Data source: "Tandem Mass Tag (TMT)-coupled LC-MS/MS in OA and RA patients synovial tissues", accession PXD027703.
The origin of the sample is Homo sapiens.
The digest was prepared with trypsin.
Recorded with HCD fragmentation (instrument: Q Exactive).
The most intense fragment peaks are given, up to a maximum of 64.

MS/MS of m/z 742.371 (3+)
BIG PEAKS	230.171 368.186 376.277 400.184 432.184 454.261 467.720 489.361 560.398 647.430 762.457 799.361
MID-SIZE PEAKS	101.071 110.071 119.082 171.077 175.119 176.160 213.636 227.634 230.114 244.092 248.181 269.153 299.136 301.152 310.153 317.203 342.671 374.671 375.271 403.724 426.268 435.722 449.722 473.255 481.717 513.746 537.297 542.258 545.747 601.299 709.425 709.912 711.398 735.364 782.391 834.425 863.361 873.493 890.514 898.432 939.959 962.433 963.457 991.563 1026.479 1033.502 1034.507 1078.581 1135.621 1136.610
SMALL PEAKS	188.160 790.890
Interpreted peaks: 376.277 = y(1) +K(tmt), 489.361 = y(2) +I, 560.398 = y(3) +A, 647.430 = y(4) +S, 762.457 = y(5) +D, 890.514 = y(6) +Q, 991.563 = y(7) +T, 1135.621 = y(9) +GS, 317.203 = b(1) +(tmt)-S, 454.261 = b(2) +H, 227.634 = b(2)++, 601.299 = b(3) +M(ox), 301.152 = b(3)++, 374.671 = b(4)++ +M(ox), 863.361 = b(5) +D, 432.184 = b(5)++, 962.433 = b(6) +V, 481.717 = b(6)++, 545.747 = b(7)++ +Q, 873.493 = y(6)-NH3, 537.297 = b(3)-CH4SO, 799.361 = b(5)-CH4SO, 898.432 = b(6)-CH4SO, 426.268 = a(2), 230.114 = internal TQ, 244.092 = internal QD, 400.184 = internal DVQG, 101.071 = imm(Q), 110.071 = imm(H), 230.171 = tag ion
Candidates, best first:
#1 (tmt)-SHM(ox)M(ox)DVQGSTQDSAIK(tmt), 99%
Elemental formula: C85[13C]8H155N23[15N]2O33S2; Monoisotopic mass: 2224.0870 Da; Matched intensity: 71%; Bond coverage: 14 of 15; Source protein: Protein disulfide-isomerase A4 (PDIA4, P13667); Position in protein: 371-386; Neutral mass: 2224.091 Da; Order not fixed by the main ion series: G8-S9